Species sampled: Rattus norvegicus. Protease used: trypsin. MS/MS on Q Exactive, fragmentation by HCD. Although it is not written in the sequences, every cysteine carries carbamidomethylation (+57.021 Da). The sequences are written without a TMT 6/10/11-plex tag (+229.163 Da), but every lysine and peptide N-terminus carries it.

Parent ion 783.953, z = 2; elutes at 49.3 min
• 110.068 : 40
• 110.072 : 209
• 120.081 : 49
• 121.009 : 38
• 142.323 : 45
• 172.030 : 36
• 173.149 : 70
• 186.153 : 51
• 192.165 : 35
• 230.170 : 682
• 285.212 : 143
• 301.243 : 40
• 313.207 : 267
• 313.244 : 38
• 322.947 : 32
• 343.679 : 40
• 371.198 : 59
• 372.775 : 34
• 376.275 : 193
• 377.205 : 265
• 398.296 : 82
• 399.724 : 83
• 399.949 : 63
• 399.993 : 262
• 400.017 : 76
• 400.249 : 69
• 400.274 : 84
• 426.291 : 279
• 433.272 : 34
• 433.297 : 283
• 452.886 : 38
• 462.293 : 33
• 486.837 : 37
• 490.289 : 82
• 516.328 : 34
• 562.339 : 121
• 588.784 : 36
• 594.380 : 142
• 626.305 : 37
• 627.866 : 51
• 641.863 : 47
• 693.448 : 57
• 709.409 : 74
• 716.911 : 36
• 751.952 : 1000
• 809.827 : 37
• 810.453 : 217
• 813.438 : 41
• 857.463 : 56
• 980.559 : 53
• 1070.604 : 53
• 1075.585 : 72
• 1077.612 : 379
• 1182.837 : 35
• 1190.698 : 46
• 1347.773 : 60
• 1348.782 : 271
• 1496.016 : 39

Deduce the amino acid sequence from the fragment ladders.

In neutral form, the 2+ precursor at m/z 783.953 has a mass of 1565.891 Da.

The y ladder begins at 19.018 (water plus a proton) and is read from the C-terminus:
y1 376.275: +357.257 = K(+229.16)
y2 433.297: +57.022 = G
y3 562.339: +129.042 = E
y4 709.409: +147.070 = F
y5 810.453: +101.044 = T
y7 980.559: +170.106 = possibly A + V, or G + L/I
y8 1077.612: +97.053 = P
y9 1190.698: +113.086 = L/I
MH+ - last y ion: 376.20 = M(+15.99) with the terminal +229.16

b ions: N-terminus first, starting mass one proton (1.007):
b1 377.205: +376.198 = M(+15.99) with the terminal +229.16
b2 490.289: +113.084 = L/I

That gives M(+15.99)LP{170.106}TFEGK; these steps do not settle the rest. I and L are not distinguished.

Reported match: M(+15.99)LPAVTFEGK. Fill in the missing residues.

The gap of 170.106 is AV, calculated 170.106.
The whole peptide comes to 1565.889 Da, against 1565.891 measured.

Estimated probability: 0.99
What each peak is: Imm-F = 120.08, intact tag = 230.17, y1 = 376.28, b1 = 377.21, b2-CH4SO = 426.29, y2 = 433.30, a2 = 462.29, b2 = 490.29, y3 = 562.34, b4-CH4SO = 594.38, b5-CH4SO = 693.45, y4 = 709.41, parent-CH4SO²⁺ = 751.95, y5 = 810.45, y7 = 980.56, b8-CH4SO = 1070.60, y8 = 1077.61, y9 = 1190.70